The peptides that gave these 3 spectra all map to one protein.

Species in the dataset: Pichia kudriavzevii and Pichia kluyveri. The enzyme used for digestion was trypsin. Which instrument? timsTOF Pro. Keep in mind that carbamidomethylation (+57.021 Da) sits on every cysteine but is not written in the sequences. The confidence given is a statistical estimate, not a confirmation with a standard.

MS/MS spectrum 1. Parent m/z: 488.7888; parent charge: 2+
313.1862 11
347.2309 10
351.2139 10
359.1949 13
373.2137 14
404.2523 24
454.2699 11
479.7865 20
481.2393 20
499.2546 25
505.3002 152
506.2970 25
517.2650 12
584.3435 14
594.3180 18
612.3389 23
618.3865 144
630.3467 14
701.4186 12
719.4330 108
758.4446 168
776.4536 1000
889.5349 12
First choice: SIGTITGSLK
P(correct): 99%
Alternative assignments: none
Matched peaks: 347.2309 y3+ | 351.2139 y7-H2O++ | 359.1949 b4+ | 404.2523 y4+ | 454.2699 b5-H2O+ | 479.7865 prec-H2O++ | 505.3002 y5+ | 612.3389 b7-H2O+ | 618.3865 y6+ | 630.3467 b7+ | 701.4186 y7-H2O+ | 719.4330 y7+ | 758.4446 y8-H2O+ | 776.4536 y8+ | 889.5349 y9+

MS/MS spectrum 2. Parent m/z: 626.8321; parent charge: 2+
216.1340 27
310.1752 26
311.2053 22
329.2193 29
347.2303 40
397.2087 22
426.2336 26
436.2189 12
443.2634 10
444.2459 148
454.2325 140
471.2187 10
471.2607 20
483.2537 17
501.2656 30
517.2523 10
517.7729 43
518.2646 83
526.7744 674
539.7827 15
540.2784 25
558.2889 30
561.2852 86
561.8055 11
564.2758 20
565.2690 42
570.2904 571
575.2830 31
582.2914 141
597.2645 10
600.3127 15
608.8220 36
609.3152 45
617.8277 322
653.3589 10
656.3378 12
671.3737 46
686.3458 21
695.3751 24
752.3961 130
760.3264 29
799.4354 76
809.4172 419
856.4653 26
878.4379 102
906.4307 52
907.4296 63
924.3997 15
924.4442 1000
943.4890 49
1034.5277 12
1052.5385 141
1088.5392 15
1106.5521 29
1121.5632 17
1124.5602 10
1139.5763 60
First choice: LSKN[+0.9840]GGIQGSYK
P(correct): 99%
Alternative assignments: none
Matched peaks: 216.1340 internal SK | 310.1752 y2+ | 311.2053 b3-H2O+ | 329.2193 b3+ | 397.2087 y3+ | 426.2336 b4-H2O+ | 436.2189 y4-H2O+ | 444.2459 b4+ | 454.2325 y4+ | 483.2537 b5-H2O+ | 501.2656 b5+ | 517.7729 y10-H2O++ | 518.2646 y10-NH3++ | 526.7744 y10++ | 540.2784 b6-H2O+ | 558.2889 b6+ | 561.2852 y11-H2O++ | 564.2758 y5-H2O+ | 565.2690 y5-NH3+ | 570.2904 y11++ | 582.2914 y5+ | 617.8277 prec-H2O++ | 653.3589 b7-H2O+ | 671.3737 b7+ | 695.3751 y6+ | 752.3961 y7+ | 799.4354 b8+ | 809.4172 y8+ | 856.4653 b9+ | 906.4307 y9-H2O+ | 924.4442 y9+ | 943.4890 b10+ | 1034.5277 y10-H2O+ | 1052.5385 y10+ | 1088.5392 b11-H2O+ | 1106.5521 b11+ | 1121.5632 y11-H2O+ | 1139.5763 y11+

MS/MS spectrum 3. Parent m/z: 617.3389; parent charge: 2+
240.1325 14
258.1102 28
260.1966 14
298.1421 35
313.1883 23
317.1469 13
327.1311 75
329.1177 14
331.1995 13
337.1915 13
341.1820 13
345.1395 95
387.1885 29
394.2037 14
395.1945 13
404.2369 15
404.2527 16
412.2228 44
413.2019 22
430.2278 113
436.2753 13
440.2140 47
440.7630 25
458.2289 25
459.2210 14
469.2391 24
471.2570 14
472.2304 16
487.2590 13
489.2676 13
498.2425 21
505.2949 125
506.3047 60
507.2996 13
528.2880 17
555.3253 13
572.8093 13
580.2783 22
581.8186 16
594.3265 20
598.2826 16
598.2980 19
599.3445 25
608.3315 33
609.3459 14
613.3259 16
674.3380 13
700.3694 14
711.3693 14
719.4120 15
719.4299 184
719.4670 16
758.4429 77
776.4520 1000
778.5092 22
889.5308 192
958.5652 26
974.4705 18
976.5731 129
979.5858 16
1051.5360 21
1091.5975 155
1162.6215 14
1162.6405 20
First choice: AADSIGTITGSLK
P(correct): 99%
Alternative assignments: none
Matched peaks: 258.1102 b3+ | 260.1966 y2+ | 317.1469 a4+ | 327.1311 b4-H2O+ | 345.1395 b4+ | 387.1885 internal ADSI | 404.2527 y4+ | 430.2278 a5+ | 440.2140 b5-H2O+ | 458.2289 b5+ | 505.2949 y5+ | 572.8093 y12-H2O++ | 581.8186 y12++ | 598.2826 b7-H2O+ | 608.3315 prec-H2O++ | 711.3693 b8-H2O+ | 719.4299 y7+ | 758.4429 y8-H2O+ | 776.4520 y8+ | 889.5308 y9+ | 958.5652 y10-H2O+ | 974.4705 b11+ | 976.5731 y10+ | 1091.5975 y11+ | 1162.6405 y12+

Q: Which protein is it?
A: Cell wall protein ECM33 (BOH78_2174, A0A099P168, Pichia kudriavzevii).

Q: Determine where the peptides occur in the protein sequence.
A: AADSIGTITGSLK (104-116), SIGTITGSLK (107-116), LSKNGGIQGSYK (350-361).

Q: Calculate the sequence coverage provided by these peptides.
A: 25 of 436 residues (6%).